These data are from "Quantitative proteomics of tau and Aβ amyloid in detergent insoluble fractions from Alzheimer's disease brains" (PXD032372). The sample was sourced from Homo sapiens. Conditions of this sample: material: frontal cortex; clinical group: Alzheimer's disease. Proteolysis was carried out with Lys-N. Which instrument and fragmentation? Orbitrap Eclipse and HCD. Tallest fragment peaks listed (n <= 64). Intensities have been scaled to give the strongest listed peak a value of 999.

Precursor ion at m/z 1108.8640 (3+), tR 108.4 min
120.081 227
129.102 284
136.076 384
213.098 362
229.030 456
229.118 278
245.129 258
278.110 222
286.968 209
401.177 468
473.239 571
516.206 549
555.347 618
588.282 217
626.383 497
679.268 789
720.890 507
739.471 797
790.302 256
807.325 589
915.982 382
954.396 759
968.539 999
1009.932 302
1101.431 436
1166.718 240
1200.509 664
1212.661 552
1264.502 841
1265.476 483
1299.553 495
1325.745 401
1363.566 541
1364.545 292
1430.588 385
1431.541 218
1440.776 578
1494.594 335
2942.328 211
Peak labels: y2 +HG 213.098, y4 +ST 401.177, y5 +D 516.206, y6 +Y 679.268, y7 +Q 807.325, y8 +F 954.396, y9 +M(+15.99) 1101.431, y10 +Y 1264.502, y11 +V 1363.566, y12 +M 1494.594, b5 555.347, b6 +A 626.383, b7 +I 739.471, b9 +ND 968.539, b11 +PF 1212.661, b12 +I 1325.745, b13 +D 1440.776, b13(2+) 720.890, b16(2+) +LNY 915.982, y7-NH3 790.302, int DI 229.118, int PF 245.129, int DPFI 473.239, imm F 120.081, imm Y 136.076
What it could be:
- KVDIVAINDPFIDLNYMVYM(+15.99)FQYDSTHG [fairly high]
Chemical formula: C152H222N34O46S2
Precursor error: +5.5 ppm
Explained intensity: 73%
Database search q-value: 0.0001
Organism: Homo sapiens
Residues whose order the peaks leave open: K1-V5, N8-D9, P10-F11, L14-Y16, S25-T26, H27-G28